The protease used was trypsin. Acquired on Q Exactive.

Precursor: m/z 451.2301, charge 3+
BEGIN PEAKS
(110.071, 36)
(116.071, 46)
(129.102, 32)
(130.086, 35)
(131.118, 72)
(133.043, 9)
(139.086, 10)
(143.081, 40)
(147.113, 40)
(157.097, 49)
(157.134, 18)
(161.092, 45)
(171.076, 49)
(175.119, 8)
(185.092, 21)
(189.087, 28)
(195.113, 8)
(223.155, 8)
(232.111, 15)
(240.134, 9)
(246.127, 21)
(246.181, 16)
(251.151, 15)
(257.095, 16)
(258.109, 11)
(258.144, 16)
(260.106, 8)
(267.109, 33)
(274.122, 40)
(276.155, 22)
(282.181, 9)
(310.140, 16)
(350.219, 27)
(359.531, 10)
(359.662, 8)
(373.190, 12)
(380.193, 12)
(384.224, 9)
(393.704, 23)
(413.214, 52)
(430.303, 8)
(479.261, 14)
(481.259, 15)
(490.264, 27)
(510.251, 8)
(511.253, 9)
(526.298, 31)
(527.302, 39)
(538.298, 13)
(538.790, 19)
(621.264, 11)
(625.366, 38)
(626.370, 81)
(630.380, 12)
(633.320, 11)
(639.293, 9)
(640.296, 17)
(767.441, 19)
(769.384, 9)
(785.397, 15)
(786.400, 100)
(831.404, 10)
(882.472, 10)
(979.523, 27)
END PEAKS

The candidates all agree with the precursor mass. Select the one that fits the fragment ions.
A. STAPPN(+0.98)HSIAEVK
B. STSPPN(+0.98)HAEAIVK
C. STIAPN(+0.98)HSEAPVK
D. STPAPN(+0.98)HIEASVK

B, which is STSPPN(+0.98)HAEAIVK.

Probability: 0.90
Ions assigned: 147.113 [y1]; 246.181 [y2]; 430.303 [y4]; 630.380 [y6]; 767.441 [y7]; 384.224 [y7^2]; 882.472 [y8]; 979.523 [y9]; 490.264 [y9^2]; 538.790 [y10^2]; 359.531 [y10^3]; 189.087 [b2]; 129.102 [y1-H2O]; 130.086 [y1-NH3]; 481.259 [y9-H2O^2]; 171.076 [b2-H2O]; 258.109 [b3-H2O]; 161.092 [a2]; 310.140 [PPN(+0.98) internal]; 621.264 [PN(+0.98)HAEA internal]; 110.071 [imm(H)]